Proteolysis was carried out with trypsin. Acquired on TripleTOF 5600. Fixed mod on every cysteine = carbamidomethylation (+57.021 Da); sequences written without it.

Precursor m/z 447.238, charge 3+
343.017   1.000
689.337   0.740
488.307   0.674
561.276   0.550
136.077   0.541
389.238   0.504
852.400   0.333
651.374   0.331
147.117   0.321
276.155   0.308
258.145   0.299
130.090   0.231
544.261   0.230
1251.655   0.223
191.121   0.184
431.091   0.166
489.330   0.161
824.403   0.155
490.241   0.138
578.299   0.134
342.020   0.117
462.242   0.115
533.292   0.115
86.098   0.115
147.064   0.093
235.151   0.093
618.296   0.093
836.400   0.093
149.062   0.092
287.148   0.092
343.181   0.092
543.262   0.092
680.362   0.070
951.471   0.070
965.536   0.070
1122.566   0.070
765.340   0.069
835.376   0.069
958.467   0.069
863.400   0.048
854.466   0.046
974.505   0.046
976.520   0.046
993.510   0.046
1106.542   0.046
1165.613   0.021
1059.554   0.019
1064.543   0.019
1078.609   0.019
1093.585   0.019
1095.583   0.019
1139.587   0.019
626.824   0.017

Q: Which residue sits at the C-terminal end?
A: Lysine, written K.

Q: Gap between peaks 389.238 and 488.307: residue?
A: Spacing 99.069 -> valine (V), residue mass 99.068.

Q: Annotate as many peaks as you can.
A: 276.155 is y2 | 389.238 is y3 | 488.307 is y4 | 651.374 is y5 | 561.276 is b5 | 689.337 is b6 | 852.400 is b7 | 951.471 is b8 | 1064.543 is b9 | 258.145 is y2-H2O | 543.262 is b5-H2O | 835.376 is b7-NH3 | 824.403 is a7 | 490.241 is internal FRGE | 86.098 is imm. L/I | 136.077 is imm. Y

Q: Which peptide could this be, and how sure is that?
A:
1. AFRGEQYVLEK - firm, 99%